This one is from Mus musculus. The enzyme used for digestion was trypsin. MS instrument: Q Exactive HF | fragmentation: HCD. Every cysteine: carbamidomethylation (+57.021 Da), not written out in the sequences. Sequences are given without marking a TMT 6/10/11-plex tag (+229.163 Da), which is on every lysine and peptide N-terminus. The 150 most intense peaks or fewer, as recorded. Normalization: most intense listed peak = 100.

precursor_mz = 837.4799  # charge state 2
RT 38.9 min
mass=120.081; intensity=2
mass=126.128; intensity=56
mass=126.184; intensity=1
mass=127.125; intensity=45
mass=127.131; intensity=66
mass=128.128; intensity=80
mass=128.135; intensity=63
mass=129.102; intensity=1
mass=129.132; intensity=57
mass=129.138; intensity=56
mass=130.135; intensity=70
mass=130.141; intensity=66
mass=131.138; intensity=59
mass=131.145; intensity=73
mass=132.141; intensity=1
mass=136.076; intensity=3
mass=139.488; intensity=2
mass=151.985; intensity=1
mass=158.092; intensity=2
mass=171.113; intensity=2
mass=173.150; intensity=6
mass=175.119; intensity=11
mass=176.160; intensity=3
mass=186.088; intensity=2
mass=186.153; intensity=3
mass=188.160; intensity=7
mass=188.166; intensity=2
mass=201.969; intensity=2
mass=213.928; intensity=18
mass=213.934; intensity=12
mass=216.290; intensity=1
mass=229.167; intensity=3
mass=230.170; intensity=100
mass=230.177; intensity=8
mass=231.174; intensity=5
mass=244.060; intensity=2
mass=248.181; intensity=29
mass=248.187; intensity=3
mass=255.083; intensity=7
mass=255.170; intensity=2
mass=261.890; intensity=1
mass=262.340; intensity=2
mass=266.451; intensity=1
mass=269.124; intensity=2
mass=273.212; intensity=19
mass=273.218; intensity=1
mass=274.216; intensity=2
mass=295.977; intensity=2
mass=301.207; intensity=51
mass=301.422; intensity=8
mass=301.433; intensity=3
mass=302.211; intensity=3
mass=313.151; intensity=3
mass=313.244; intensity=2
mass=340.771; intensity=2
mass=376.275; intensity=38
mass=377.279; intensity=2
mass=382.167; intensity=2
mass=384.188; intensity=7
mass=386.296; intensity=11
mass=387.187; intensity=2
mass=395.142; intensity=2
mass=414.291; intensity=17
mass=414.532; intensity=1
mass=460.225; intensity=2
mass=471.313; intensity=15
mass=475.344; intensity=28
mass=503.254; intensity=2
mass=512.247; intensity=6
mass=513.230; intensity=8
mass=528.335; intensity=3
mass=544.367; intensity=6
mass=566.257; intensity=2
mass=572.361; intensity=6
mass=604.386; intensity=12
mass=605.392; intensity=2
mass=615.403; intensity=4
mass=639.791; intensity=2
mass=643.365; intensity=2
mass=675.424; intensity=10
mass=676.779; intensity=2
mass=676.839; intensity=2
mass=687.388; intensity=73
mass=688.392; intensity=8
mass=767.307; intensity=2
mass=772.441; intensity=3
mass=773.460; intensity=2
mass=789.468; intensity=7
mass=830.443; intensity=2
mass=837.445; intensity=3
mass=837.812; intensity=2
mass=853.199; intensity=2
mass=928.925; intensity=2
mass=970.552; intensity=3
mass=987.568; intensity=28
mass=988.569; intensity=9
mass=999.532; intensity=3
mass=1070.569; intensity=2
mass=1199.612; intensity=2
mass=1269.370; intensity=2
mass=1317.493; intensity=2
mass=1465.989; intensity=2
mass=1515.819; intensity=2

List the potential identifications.
ALGTN[+0.9840]PTNAEVK
Chance of being right: 0.99

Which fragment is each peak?
tag reporter 126.128, tag reporter 127.125, tag reporter 127.131, tag reporter 128.128, tag reporter 128.135, tag reporter 129.132, tag reporter 129.138, tag reporter 130.135, tag reporter 130.141, tag reporter 131.138, tag reporter 131.145, tag reporter iso1 132.141, int(NA-CO) 158.092, int(LG) 171.113, int(NA) 186.088, cleaved tag 230.170, cleaved tag iso1 231.174, a1 273.212, a1 iso1 274.216, b1 301.207, b1 iso1 302.211, int(PTN) 313.151, y1 376.275, y1 iso1 377.279, int(PTNA) 384.188, a2 386.296, int(LGTN[+0.9840]) 387.187, b2 414.291, b3 471.313, y2 475.344, int(PTNAE) 513.230, a4 544.367, b4 572.361, y3 604.386, y3 iso1 605.392, y4 675.424, b5 687.388, b5 iso1 688.392, y5-NH3 772.441, y5 789.468, y7 987.568, y7 iso1 988.569, b8 999.532, b9 1070.569, b10 1199.612

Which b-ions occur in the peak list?
b1, b2, b3, b4, b5, b8, b9 and b10.